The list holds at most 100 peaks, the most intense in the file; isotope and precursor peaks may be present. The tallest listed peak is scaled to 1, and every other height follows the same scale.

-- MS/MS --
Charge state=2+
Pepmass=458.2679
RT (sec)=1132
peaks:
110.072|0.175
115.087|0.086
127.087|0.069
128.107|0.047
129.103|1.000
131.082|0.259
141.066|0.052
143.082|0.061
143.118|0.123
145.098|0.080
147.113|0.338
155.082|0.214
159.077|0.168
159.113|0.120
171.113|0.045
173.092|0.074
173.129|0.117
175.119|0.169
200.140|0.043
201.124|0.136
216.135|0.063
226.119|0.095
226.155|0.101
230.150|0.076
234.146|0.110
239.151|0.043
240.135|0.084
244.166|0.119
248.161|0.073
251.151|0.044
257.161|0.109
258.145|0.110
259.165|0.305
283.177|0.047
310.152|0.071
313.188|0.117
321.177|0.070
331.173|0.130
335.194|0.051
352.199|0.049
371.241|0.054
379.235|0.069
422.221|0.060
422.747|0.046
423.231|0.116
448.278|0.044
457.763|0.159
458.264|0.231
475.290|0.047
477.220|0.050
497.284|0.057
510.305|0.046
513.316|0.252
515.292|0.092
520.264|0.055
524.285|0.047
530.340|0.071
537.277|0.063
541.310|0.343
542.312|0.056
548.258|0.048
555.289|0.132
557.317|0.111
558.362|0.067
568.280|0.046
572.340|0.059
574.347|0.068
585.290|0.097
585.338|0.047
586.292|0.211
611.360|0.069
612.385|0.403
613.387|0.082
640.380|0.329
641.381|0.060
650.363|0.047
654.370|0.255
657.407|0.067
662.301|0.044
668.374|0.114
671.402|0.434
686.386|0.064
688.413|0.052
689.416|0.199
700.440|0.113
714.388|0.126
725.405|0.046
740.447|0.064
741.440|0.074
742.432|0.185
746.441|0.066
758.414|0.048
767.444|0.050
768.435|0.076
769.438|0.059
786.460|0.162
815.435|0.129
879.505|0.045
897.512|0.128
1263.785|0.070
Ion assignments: y_1 = 147.11; y_2 = 248.16; y_4 = 475.29; y_6 = 700.44; y_7 2+ = 379.24; b_2 = 159.08; b_6 = 555.29; b_7 = 668.37; y_1-H2O = 129.10; y_2-H2O = 230.15; b_2-H2O = 141.07; b_5-H2O = 423.23; b_6-H2O = 537.28; b_7-H2O = 650.36; a_2 = 131.08; a_7 = 640.38; a_7 isotope = 641.38
Interpretation: GTGPKNITK (90%)
Modifications: none | Chemical formula: C39H70N12O13 | Backbone bonds with an ion: 6 of 8 | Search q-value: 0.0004 | Source protein: Calmodulin-regulated spectrin-associated protein 1 (CAMSAP1, Q5T5Y3) | Species: Homo sapiens | Stretches of unproven order: G1-T2, P4-K5

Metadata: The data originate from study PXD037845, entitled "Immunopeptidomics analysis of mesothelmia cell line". Species: Homo sapiens. Protease treatment was omitted before the peptides were measured. MS used: Orbitrap Fusion.